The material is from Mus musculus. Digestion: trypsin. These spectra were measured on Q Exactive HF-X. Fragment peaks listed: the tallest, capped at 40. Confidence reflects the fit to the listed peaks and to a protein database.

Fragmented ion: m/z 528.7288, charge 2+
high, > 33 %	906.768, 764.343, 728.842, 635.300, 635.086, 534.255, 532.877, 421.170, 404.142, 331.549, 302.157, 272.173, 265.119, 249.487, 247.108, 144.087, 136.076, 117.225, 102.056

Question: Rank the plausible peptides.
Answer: EYETLC(+45.99)PR
Conf.: confident, 99%

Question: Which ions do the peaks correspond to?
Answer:
102.06 → a1
136.08 → immonium Y
265.12 → a2
272.17 → y2
404.14 → b3-H2O
421.17 → y3
534.26 → y4
635.30 → y5
764.34 → y6

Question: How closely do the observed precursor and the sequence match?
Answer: The calculated value is m/z 528.7281, and the resulting error is +1.4 ppm.

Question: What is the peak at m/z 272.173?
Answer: m/z 272.173 is identified as y2, representing the last 2 residues (PR), charge 1+.

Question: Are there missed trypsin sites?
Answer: No missed sites.